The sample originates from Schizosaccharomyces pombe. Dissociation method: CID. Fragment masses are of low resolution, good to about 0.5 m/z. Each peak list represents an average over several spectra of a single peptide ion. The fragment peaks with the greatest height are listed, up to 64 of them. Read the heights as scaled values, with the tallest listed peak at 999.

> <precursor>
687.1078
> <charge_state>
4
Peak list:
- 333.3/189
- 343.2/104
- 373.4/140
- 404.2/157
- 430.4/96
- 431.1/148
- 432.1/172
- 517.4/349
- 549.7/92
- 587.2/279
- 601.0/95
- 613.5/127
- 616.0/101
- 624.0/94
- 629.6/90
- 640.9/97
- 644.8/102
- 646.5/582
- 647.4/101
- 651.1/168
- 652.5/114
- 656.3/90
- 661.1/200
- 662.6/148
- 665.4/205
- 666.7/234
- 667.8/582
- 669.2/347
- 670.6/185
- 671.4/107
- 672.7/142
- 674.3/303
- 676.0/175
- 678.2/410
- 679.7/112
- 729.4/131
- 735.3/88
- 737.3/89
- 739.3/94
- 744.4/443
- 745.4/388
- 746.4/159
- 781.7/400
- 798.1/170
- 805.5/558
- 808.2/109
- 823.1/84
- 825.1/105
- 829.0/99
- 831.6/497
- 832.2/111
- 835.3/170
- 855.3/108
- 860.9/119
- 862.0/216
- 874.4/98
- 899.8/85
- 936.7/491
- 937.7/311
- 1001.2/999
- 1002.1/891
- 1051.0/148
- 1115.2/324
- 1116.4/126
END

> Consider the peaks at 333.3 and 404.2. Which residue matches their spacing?
The spacing comes out at 70.9. That corresponds to alanine (A), residue mass 71.0.

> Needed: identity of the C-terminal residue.
The residue is lysine (K).

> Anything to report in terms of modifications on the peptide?
The answer is no.

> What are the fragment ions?
333.3	y3 +SVK
404.2	y4 +A
517.4	y5 +L
646.5	y6 +E
373.4	y7²⁺ +V
874.4	y8 +E
825.1	y15²⁺
613.5	b10²⁺
678.2	b11²⁺ +E
831.6	b14²⁺ +HLG
936.7	b16²⁺ +PL
1001.2	b17²⁺ +E
667.8	b17³⁺
1115.2	b19²⁺ +VE
781.7	b20³⁺ +L
805.5	b21³⁺ +A
647.4	y6 iso1

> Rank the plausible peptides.
DQLDHVEFLQEHLGPLEVELASVK
Probability: 99%

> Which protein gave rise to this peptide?
Alpha-actinin-like protein 1 (ain1, O13728), residues 404 to 427.

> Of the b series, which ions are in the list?
b10, b11, b14, b16, b17, b19, b20 and b21.

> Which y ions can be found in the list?
y3, y4, y5, y6, y7, y8 and y15.

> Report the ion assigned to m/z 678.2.
m/z 678.2 is b11²⁺: the first 11 residues (DQLDHVEFLQE), charge 2+.